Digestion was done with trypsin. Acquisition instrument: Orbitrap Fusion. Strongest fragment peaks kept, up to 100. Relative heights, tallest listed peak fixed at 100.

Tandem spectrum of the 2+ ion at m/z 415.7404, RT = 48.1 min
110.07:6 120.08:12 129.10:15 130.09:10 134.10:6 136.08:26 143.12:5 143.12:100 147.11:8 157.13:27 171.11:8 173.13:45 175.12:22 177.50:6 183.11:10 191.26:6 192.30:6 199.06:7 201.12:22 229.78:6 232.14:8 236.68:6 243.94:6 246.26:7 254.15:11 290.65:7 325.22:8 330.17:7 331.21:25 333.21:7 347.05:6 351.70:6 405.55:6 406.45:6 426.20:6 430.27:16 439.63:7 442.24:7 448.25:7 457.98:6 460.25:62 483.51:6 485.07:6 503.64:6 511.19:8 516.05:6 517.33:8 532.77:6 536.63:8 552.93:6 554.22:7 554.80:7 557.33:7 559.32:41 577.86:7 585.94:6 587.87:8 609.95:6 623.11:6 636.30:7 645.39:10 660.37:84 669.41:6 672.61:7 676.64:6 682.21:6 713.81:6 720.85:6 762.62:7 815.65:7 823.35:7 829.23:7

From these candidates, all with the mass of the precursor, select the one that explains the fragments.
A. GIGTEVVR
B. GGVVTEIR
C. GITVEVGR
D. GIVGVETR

It is C, GITVEVGR.

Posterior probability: 0.99
Identified fragments:
143.12 → a2
171.11 → b2
173.13 → int. TV-CO
175.12 → y1
183.11 → int. TV-H2O
201.12 → int. TV
232.14 → y2
254.15 → b3-H2O
330.17 → int. TVE
331.21 → y3
442.24 → y4-H2O
460.25 → y4
559.32 → y5
660.37 → y6